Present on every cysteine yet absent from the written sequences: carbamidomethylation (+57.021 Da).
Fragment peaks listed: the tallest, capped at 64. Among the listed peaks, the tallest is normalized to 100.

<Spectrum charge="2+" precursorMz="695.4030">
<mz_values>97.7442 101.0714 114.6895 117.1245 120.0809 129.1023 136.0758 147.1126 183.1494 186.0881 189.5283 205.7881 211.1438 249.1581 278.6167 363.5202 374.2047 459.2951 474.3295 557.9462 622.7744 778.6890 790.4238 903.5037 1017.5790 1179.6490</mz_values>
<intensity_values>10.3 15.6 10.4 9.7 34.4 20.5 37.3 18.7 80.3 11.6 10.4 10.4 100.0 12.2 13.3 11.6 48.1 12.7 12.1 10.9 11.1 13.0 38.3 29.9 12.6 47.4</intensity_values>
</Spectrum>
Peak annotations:
  147.11 y1
  474.33 y4
  790.42 y7
  903.50 y8
  1179.65 y10
  211.14 b2
  374.20 b3
  129.10 y1-H2O
  183.15 a2
  136.08 imm Y
Matches:
* PLYIISNDLLTK | very high
Modifications: none; Theoretical neutral mass: 1388.7915 Da; Error: -0.1 ppm; Share of listed intensity explained: 67%; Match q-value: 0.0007; Peptide ends: one end was not made by the enzyme; Stretches of unproven order: P1-L2, S6-D8, L9-T11

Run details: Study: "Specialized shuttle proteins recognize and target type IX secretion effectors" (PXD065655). The sample was prepared from Flavobacterium johnsoniae. The sample: strain: CJ1827 (streptomycin-resistant derivative of ATCC 17061); material: cell lysate; medium: Casitone Yeast Extract (CYE); extract: anti-GFP co-immunoprecipitation after DSSO cross-linking. The proteins underwent trypsin digestion. Run on Q Exactive Plus. These are deconvoluted peaks, so an ion of higher charge, the precursor included, can appear at its 1+ m/z.